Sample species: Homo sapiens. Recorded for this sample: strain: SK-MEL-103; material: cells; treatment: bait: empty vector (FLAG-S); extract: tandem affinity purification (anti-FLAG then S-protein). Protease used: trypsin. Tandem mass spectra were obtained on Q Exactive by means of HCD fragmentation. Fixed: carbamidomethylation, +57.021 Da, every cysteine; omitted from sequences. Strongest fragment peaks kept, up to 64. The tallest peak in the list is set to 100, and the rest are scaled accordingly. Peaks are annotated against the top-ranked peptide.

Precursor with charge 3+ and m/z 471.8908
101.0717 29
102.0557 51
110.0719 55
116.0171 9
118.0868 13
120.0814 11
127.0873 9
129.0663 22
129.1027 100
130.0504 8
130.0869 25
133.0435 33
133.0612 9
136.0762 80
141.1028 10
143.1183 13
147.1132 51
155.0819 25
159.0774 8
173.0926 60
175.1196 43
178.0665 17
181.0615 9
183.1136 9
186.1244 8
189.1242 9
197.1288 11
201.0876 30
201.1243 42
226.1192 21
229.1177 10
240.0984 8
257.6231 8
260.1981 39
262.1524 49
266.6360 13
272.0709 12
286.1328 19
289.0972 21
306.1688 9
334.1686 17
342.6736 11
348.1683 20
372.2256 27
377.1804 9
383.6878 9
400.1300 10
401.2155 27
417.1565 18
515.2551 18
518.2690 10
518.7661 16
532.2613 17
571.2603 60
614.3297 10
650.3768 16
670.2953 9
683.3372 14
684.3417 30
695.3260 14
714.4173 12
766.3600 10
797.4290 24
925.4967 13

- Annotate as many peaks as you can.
  101.0717 immonium Q, 102.0557 immonium E, 110.0719 immonium H, 133.0435 immonium C(cam), 173.0926 a2+, 175.1196 y1+, 201.0876 b2+, 257.6231 y4++, 262.1524 y2+, 286.1328 y5++, 342.6736 y6++, 377.1804 y3+, 417.1565 internal CQQ, 518.2690 y9-H2O++, 518.7661 y9-NH3++, 571.2603 y5+, 684.3417 y6+, 797.4290 y7+, 925.4967 y8+

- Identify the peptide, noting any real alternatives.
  {"AECQQLIGHDSR": "secure"}

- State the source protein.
  Four and a half LIM domains protein 3 (FHL3, Q13643), residues 41 to 52.

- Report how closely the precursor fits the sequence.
  A theoretical m/z of 471.8895 puts the error at +2.8 ppm.

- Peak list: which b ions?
  b2.